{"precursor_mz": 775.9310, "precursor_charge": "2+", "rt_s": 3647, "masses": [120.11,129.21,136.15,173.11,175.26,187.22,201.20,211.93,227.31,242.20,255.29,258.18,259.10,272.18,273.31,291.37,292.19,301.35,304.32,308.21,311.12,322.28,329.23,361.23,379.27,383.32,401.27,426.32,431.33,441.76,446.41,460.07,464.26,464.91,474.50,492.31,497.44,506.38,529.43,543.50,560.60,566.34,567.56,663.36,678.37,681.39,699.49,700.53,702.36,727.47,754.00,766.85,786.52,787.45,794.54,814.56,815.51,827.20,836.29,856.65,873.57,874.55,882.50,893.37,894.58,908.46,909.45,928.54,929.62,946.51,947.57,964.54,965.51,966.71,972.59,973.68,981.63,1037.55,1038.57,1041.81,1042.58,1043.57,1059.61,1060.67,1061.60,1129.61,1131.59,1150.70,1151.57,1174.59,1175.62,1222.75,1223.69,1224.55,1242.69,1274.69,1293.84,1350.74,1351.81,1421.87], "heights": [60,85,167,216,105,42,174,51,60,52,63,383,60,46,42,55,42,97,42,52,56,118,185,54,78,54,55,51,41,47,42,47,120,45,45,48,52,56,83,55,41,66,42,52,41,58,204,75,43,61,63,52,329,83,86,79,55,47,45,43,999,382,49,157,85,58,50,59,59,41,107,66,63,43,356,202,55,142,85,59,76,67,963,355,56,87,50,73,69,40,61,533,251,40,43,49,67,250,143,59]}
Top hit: SLGAYSVSSGIQLIR
Posterior probability: 99%
Competing matches: none in contention
Modified residues: none | Elemental formula: C68H115N19O22 | Theoretical neutral mass: 1549.8464 Da | Precursor error: +0.7 ppm | Protein: Alanine aminotransferase 1 (GPT, P24298)
Assigned peaks: 175.26 (y1); 401.27 (y3); 529.43 (y4); 699.49 (y6); 786.52 (y7); 873.57 (y8); 972.59 (y9); 1059.61 (y10); 1222.75 (y11); 1293.84 (y12); 1350.74 (y13); 201.20 (b2); 258.18 (b3); 329.23 (b4); 492.31 (b5); 678.37 (b7); 909.45 (b10); 1150.70 (b12); 383.32 (y3-H2O); 681.39 (y6-H2O); 1042.58 (y10-NH3); 311.12 (b4-H2O); 173.11 (a2); 301.35 (a4); 464.26 (a5); 136.15 (imm. Y); 700.53 (y6 isotope); 787.45 (y7 isotope); 874.55 (y8 isotope); 973.68 (y9 isotope); 1060.67 (y10 isotope); 1223.69 (y11 isotope); 1351.81 (y13 isotope)

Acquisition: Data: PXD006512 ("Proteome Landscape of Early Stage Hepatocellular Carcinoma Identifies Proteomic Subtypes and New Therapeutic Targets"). Organism(s): Homo sapiens. Digestion: trypsin. Peptides were fragmented with HCD and the spectra were recorded on Orbitrap Fusion. MS2 resolution: low (0.5 m/z tolerance).